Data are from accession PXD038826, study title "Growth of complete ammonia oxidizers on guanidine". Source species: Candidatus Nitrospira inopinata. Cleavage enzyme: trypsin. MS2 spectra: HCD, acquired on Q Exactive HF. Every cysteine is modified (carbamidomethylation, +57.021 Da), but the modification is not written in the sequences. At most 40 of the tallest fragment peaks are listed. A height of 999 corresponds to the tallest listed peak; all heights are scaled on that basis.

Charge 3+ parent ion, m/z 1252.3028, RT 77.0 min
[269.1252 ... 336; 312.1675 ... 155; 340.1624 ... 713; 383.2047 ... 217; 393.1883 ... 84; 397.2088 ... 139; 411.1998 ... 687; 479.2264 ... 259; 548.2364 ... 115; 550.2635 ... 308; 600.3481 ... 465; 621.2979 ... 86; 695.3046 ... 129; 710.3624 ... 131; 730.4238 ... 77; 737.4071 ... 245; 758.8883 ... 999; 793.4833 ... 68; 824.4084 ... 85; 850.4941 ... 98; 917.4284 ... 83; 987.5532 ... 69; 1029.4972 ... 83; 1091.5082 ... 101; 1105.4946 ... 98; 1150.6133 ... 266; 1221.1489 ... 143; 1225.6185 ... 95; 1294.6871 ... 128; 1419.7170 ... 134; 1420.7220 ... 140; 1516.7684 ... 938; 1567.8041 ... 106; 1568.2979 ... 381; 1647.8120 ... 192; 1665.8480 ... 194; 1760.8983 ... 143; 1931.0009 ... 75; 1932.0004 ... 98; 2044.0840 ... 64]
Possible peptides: {"[Gln->pyro-Glu]-QVPGGGAAPSFTDFPLADLGILMPPGDYHLHPSGLAR": "90%"}
Modified residues: cyclisation to pyroglutamate on the N-terminus
Mass error: +6.7 ppm
Share of listed intensity explained: 83%
Cleavages seen: 14 of 36
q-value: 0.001
Protein match: PEP-CTERM protein-sorting domain-containing protein (NITINOP_0398, A0A0S4KQC9)
Location: 99-135
Ion assignments: y(14)++ 758.89 | y(14) 1516.77 | internal PGGGA 340.16 | internal PGGGAA 411.20 | y(6) 600.35 | y(29)++ 13C 1568.30 | internal PGGG 269.13 | b(7) 550.26 | y(10) 1150.61 | b(6) 479.23 | y(7) 737.41 | y(15) 1647.81 | y(16) 1760.90 | y(13) 13C 1420.72 | internal PLAD 397.21 | y(13) 1419.72 | y(13)++ 710.36 | internal PSFTDF 695.30 | internal PSFTD 548.24 | y(29)++ 1567.80 | y(8) 850.49 | y(18) 13C 1932.00 | b(8) 621.30 | y(15)++ 824.41 | y(18) 1931.00 | y(9) 987.55 | y(19) 2044.08